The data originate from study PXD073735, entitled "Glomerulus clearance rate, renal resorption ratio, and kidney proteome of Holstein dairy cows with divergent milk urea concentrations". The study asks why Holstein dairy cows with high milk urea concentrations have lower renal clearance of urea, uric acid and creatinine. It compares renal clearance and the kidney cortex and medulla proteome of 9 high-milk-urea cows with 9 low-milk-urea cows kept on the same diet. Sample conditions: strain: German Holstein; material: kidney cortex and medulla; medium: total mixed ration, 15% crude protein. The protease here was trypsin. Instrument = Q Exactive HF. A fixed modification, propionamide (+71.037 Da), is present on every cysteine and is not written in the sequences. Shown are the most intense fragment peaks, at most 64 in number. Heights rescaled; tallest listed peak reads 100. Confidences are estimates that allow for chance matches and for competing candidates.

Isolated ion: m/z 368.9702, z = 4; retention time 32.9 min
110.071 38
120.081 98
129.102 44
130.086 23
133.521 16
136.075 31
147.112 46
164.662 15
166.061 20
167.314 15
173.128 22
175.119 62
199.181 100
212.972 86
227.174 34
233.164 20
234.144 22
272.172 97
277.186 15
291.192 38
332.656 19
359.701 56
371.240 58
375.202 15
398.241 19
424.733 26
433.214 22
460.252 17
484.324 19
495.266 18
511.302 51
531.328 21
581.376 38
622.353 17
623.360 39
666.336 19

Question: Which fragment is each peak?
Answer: y1 +R (175.12); y2 +P (272.17); y3 +V (371.24); y4 +L (484.32); y5 +P (581.38); y5^2+ (291.19); b2 +LI (227.17); a2 (199.18); imm. H (110.07)

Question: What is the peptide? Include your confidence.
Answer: LIVHGEKDPLVPR
Confidence in the match: very high, 99%

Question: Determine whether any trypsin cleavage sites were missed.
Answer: 1 in total, after K7.

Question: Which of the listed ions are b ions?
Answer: b2.

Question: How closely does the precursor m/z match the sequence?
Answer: +0.4 ppm, based on a calculated m/z of 368.9701.

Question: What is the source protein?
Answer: Biphenyl hydrolase like (BPHL, F1MFG7), residues 249 to 261.